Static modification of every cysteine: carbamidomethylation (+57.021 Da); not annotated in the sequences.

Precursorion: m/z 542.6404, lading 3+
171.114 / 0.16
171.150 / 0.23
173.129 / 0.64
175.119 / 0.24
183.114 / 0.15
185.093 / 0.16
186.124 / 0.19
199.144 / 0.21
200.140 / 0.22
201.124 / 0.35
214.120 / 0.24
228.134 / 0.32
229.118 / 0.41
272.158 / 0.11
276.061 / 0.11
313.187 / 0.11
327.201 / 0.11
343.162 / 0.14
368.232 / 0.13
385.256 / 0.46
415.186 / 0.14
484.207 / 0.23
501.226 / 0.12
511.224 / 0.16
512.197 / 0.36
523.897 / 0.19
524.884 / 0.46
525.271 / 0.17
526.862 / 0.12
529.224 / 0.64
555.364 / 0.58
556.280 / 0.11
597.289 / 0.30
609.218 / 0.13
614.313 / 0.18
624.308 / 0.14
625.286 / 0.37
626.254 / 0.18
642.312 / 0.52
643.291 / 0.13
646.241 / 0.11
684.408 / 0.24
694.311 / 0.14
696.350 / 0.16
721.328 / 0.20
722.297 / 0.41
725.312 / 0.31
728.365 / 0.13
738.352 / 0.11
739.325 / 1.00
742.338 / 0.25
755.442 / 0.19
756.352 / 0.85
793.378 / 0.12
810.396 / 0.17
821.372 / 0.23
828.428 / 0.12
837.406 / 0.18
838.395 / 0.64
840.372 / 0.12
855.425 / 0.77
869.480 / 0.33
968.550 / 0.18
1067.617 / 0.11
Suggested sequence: GVIGTMVVNAEGIPIR, 99%
Modifications: none | Calculated mass: 1624.8971 Da | Error: +1.4 ppm | Intensity explained: 15% | Backbone bonds with an ion: 9 of 15 | Protein: Dynein light chain roadblock (DYNLRB2, M3YEF3)
Ion assignments: 175.119 is y1; 385.256 is y3; 555.364 is y5; 684.408 is y6; 755.442 is y7; 869.480 is y8; 968.550 is y9; 1067.617 is y10; 327.201 is b4; 368.232 is y3-NH3

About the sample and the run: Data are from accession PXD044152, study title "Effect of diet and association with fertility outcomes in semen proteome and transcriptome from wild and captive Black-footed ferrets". The sample comes from Mustela nigripes. The sample: material: semen (pooled by diet group); method: C18 nanoLC 60 min, Orbitrap Exploris 480, data-dependent acquisition. The protease used was trypsin.